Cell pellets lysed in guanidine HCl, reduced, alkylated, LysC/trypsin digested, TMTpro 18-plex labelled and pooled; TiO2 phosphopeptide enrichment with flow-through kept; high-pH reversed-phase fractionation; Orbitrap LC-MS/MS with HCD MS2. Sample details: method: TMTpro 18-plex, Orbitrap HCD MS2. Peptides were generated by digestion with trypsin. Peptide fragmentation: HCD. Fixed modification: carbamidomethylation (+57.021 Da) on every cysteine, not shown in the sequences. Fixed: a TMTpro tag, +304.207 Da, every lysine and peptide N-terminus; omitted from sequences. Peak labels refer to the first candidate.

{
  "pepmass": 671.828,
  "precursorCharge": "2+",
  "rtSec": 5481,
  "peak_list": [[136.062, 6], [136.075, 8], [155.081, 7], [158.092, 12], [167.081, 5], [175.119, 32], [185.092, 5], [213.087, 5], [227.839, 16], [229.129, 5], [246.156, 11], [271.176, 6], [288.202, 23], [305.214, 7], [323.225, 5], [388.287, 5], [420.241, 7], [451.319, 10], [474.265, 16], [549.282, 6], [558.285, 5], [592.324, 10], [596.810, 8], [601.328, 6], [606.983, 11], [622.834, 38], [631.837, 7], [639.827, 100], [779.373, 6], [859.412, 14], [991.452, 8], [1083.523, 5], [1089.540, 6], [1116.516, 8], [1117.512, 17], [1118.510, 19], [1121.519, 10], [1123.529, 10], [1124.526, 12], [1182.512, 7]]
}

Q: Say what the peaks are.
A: 158.092 y1-17 | 175.119 y1 | 271.176 y2-17 | 288.202 y2 | 305.214 cleaved tag | 420.241 b1 | 549.282 b2 | 601.328 y5-64 | 639.827 parent-64^2+ | 779.373 b4 | 859.412 y7-64 | 991.452 b6-64

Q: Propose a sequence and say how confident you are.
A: DEETM[Oxidation]ELR
Posterior probability: 0.99
Could also be: none

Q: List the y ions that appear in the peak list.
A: y1 and y2.